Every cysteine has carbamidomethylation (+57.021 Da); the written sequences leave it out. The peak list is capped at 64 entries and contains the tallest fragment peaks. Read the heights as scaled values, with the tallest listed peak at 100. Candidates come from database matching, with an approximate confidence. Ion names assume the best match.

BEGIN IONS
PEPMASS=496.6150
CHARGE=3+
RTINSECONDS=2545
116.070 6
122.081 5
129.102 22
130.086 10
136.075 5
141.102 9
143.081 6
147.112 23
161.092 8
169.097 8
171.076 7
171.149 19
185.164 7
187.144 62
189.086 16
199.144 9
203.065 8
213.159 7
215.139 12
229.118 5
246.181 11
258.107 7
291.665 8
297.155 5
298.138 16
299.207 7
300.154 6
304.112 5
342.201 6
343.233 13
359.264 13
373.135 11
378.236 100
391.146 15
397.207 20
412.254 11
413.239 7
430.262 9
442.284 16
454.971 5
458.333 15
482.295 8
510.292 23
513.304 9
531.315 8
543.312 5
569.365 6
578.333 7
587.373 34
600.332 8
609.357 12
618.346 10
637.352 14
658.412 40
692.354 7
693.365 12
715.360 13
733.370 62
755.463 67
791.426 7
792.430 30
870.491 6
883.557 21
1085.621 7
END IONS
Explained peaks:
- 147.11: y(1)
- 246.18: y(2)
- 359.26: y(3)
- 458.33: y(4)
- 587.37: y(5)
- 658.41: y(6)
- 755.46: y(7)
- 378.24: y(7)++
- 870.49: y(8)
- 343.23: b(3)
- 430.26: b(4)
- 531.32: b(5)
- 618.35: b(6)
- 733.37: b(7)
- 129.10: y(1)-H2O
- 130.09: y(1)-NH3
- 569.37: y(5)-H2O
- 412.25: b(4)-H2O
- 413.24: b(4)-NH3
- 513.30: b(5)-H2O
- 600.33: b(6)-H2O
- 715.36: b(7)-H2O
- 141.10: internal PA-CO
- 161.09: internal ST-CO
- 169.10: internal PA
- 171.08: internal ST-H2O
- 185.16: internal VL-CO
- 187.14: internal TI-CO
- 189.09: internal ST
- 203.07: internal SD
- 213.16: internal VL
- 215.14: internal TI
- 229.12: internal EV
- 298.14: internal PAE
- 300.15: internal AEV
- 304.11: internal TSD
- 342.20: internal EVL
- 391.15: internal STSD
- 397.21: internal PAEV
- 510.29: internal PAEVL
- 609.36: internal PAEVLV
ID: KTISTSDPAEVLVK
Assignment confidence: confident
Modified residues: none
Chemical formula: C65H114N16O23
Theoretical neutral mass: 1486.8243 Da
Explained intensity: 77%
Bonds covered: 11 of 13
Observed mass: 1486.823 Da

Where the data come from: Organism: Homo sapiens. MS2 fragmentation method: HCD.